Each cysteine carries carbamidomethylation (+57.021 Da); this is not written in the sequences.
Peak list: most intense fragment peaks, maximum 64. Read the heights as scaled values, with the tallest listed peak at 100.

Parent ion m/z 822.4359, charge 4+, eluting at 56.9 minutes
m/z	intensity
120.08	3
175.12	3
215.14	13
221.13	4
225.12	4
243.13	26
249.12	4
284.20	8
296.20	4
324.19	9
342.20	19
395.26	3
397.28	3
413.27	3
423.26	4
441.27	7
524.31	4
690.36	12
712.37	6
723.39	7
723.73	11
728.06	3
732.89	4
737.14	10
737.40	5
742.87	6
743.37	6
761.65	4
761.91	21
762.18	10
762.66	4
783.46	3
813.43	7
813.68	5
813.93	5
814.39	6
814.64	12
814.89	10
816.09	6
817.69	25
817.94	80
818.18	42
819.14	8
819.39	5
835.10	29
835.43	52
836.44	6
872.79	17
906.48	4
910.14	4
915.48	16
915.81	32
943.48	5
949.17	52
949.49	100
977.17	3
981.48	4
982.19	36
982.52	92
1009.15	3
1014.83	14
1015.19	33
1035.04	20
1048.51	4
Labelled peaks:
175.12,y1 +R
742.87,y14(2+)
906.48,y17(2+) +TIL
723.39,y20(3+) +TRV
816.09,y22(3+) +YD
835.10,y23(3+) +G
872.79,y24(3+) +L
915.48,y25(3+) +Q
949.17,y26(3+) +T
761.65,y28(4+) +VV
243.13,b2 +EL
342.20,b3 +V
441.27,b4 +V
783.46,b7 +TQL
225.12,b2-H2O
324.19,b3-H2O
423.26,b4-H2O
524.31,b5-H2O
836.44,b15-NH3(2+)
215.14,a2
413.27,a4
817.94,precursor-NH3(4+)
284.20,internal-ILG
120.08,imm(F)
723.73,y20(3+) iso1
743.37,y14(2+) iso1
761.91,y28(4+) iso1
818.18,precursor-NH3(4+) iso1
835.43,y23(3+) iso1
915.81,y25(3+) iso1
949.49,y26(3+) iso1
Likeliest peptide: ELVVTQLGYDTRVTILGHVQRGGTPSAFDR selected as M+1 (confidence 90%)
Chemical formula: C144H233N43O45; Calculated monoisotopic mass: 3284.7266 Da; Bonds covered: 11 of 29

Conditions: The sample was prepared from Homo sapiens. The protease used was trypsin. Acquired with HCD fragmentation.